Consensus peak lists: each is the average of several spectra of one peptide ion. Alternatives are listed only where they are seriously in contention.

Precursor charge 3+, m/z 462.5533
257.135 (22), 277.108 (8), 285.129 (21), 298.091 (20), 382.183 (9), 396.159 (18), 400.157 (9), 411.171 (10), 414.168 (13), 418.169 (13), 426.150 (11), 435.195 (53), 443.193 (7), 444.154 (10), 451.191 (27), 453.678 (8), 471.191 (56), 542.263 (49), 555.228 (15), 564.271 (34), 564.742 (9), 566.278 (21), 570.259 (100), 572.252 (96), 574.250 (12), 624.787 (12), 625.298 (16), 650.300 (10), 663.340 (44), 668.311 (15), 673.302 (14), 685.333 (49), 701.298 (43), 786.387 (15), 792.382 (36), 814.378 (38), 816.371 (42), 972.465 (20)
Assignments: 257.135 -> a2, 285.129 -> b2, 298.091 -> internal HC[Carbamidomethyl], 382.183 -> internal MLH, 396.159 -> b3-H2O, 411.171 -> internal LHC[Carbamidomethyl], 414.168 -> b3, 418.169 -> y3-NH3, 426.150 -> internal HC[Carbamidomethyl]Q, 435.195 -> y3, 443.193 -> a4, 471.191 -> b4, 542.263 -> a5, 555.228 -> y4-NH3, 570.259 -> b5, 572.252 -> y4, 624.787 -> y10++, 625.298 -> y10++ isotope, 668.311 -> y5-NH3, 673.302 -> a6, 685.333 -> y5, 701.298 -> b6, 786.387 -> a7, 814.378 -> b7, 816.371 -> y6, 972.465 -> y8
Best hit: HFEGVMLHC[Carbamidomethyl]QK
Match confidence: 0.99
Stretches of unproven order: C9-K11

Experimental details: Sample from Zea mays. Fragmented by CID.